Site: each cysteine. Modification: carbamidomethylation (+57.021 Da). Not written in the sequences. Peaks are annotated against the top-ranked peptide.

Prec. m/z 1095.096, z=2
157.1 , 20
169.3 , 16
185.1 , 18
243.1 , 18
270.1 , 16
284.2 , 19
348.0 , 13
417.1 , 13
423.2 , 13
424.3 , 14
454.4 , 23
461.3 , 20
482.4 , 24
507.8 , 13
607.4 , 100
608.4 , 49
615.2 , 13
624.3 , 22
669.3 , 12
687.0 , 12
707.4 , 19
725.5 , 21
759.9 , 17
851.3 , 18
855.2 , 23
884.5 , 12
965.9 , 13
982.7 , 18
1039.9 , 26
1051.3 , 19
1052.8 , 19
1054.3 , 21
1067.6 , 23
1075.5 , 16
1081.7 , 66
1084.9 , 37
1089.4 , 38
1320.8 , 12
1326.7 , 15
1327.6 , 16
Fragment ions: y3+ 423.2; y5+ 607.4; b2+ 185.1; y2-NH3+ 243.1; b5-H2O+ 454.4; a2+ 157.1; a11+ 1067.6; y5+ iso1 608.4
Plausible peptides:
* ALEASPVLNEALGAFVPSYLK	about even
Observed mass: 2188.177 Da

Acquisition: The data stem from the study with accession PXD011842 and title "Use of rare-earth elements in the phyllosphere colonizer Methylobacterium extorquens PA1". Taxon: Methylorubrum extorquens PA1. The proteins underwent trypsin digestion. Fragmentation: HCD; instrument: Orbitrap Fusion. MS2 resolution: low (0.5 m/z tolerance).